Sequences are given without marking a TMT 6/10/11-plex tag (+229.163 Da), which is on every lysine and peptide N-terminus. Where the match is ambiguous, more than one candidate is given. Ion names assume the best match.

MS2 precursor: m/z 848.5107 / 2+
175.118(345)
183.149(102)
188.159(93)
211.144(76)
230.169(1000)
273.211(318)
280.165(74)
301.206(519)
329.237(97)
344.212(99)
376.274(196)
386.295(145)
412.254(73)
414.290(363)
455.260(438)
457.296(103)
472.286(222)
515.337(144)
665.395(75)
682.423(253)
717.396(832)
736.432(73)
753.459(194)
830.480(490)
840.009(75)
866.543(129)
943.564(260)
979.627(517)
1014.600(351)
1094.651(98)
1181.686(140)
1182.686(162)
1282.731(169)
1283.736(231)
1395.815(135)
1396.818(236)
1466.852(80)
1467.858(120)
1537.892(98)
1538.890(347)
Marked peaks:
m/z 175.118: y1 +R
m/z 472.286: y4 +PSL
m/z 682.423: y6 +PL
m/z 753.459: y7 +A
m/z 866.543: y8 +I
m/z 979.627: y9 +L
m/z 1094.651: y10 +D
m/z 1181.686: y11 +S
m/z 1282.731: y12 +T
m/z 1395.815: y13 +L
m/z 301.206: b1 +A
m/z 414.290: b2 +L
m/z 515.337: b3 +T
m/z 717.396: b5 +SD
m/z 830.480: b6 +L
m/z 943.564: b7 +I
m/z 1014.600: b8 +A
m/z 455.260: y4-NH3
m/z 665.395: y6-NH3
m/z 736.432: y7-NH3
m/z 273.211: a1
m/z 386.295: a2
m/z 183.149: internal PL-CO
m/z 211.144: internal PL
m/z 230.169: cleaved tag
m/z 1182.686: y11 M+1
m/z 1283.736: y12 M+1
Suggested sequence: ALTSDLIAPLPSLR
Conf.: 99%
Could also be: none found
Elemental formula: C74[13C]4H135N18[15N]O22
Monoisotopic mass: 1695.0134 Da
Precursor mass error: -3.8 ppm
Backbone bonds with an ion: 10 of 13
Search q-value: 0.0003
Observed mass: 1695.007 Da

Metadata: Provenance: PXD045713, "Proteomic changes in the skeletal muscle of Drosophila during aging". Organism of origin: Drosophila melanogaster. The sample: run type: fraction series; strain: w1118; material: thorax (skeletal muscle), male; mixed conditions: age 1 week and 8 weeks; fraction: 4. The proteins were cleaved with trypsin. Instrument: Orbitrap Fusion, HCD.